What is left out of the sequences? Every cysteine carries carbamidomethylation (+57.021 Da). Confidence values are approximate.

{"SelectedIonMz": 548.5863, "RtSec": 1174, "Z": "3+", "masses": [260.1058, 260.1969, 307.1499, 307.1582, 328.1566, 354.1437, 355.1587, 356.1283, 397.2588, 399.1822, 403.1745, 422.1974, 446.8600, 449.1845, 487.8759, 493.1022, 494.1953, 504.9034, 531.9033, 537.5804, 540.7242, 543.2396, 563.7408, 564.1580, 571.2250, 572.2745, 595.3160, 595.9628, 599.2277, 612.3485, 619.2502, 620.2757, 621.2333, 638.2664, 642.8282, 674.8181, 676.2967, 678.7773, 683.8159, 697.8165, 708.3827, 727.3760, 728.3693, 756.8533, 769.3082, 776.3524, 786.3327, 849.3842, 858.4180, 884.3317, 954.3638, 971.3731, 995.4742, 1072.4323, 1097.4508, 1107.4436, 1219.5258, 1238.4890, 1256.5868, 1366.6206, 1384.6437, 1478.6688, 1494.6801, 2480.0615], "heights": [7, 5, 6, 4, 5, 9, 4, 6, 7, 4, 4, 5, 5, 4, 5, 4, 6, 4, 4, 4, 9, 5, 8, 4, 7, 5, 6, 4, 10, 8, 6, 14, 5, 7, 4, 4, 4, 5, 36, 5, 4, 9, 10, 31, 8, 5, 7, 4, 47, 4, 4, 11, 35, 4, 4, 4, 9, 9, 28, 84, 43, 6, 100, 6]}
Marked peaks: 260.1969 [y2 +IK], 397.2588 [y3 +H], 612.3485 [y5 +QS], 727.3760 [y6 +D], 858.4180 [y7 +M], 995.4742 [y8 +H], 1256.5868 [y10 +NF], 1384.6437 [y11 +Q], 756.8533 [y12^2 +Q], 504.9034 [y12^3], 260.1058 [b2 +MQ], 786.3327 [b6], 595.3160 [y5-NH3], 620.2757 [y10-NH3^2], 1366.6206 [y11-H2O], 683.8159 [y11-H2O^2], 1494.6801 [y12-H2O], 769.3082 [b6-NH3]
Leading candidate: MQQNFHMDQSHIK
Estimated confidence: secure, 99%
Mods: none
Molecular formula: C69H106N22O21S2
Error: +1.6 ppm
Bond coverage: 9 of 12
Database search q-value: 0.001
Measured neutral mass: 1642.737 Da

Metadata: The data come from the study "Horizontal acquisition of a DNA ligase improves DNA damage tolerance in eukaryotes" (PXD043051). This sample is of Adineta vaga origin. Digestion protease: trypsin. Analysis was carried out on timsTOF Pro.